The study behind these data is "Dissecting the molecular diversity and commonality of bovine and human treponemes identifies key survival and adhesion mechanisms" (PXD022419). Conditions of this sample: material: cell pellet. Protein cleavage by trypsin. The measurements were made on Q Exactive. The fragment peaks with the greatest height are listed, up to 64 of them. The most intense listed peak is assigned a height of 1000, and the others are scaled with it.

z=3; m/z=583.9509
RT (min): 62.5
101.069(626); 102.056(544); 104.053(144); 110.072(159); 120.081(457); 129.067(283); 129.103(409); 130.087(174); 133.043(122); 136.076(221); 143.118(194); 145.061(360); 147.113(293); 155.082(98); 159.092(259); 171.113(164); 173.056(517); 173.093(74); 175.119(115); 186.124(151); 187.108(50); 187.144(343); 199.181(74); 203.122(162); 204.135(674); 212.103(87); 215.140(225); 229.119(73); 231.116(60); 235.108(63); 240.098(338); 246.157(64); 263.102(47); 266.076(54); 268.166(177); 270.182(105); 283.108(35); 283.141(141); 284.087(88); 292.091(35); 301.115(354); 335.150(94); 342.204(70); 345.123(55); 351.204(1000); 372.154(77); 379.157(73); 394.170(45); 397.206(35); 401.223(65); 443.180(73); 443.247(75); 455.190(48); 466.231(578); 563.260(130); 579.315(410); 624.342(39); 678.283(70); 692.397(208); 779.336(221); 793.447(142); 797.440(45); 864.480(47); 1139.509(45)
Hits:
#1 MVIGIPSC(cam)ITDVEC(cam)R (0.90)
Precursor mass error: +2.8 ppm; Cleavages seen: 7 of 14; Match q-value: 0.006; Observed mass: 1748.831 Da
Matched peaks: 102.06 imm. E, 104.05 imm. M, 133.04 imm. C(cam), 175.12 y1, 203.12 a2, 231.12 b2, 335.15 y2, 401.22 b4, 563.26 y4, 678.28 y5, 779.34 y6